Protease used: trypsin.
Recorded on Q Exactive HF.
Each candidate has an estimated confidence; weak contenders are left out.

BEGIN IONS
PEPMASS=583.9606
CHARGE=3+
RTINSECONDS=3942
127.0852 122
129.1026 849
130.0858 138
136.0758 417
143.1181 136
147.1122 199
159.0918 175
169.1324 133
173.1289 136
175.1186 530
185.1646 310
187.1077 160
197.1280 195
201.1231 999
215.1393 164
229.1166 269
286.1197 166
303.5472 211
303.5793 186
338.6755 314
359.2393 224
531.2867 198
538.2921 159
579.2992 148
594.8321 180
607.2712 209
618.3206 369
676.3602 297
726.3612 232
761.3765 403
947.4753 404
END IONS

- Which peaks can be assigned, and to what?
  y1 = 175.1186; y3 = 359.2393; y5 = 531.2867; y6 = 618.3206; y9 = 947.4753; y10²⁺ = 538.2921; y11²⁺ = 594.8321; y14²⁺ = 761.3765; b2 = 229.1166; a2 = 201.1231

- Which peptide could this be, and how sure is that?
  DLM(ox)ADLKSELSGDLAR
How sure: secure

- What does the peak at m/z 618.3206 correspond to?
  The identity of the m/z 618.3206 peak is y6: the last 6 residues (SGDLAR), charge 1+.

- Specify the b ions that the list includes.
  b2.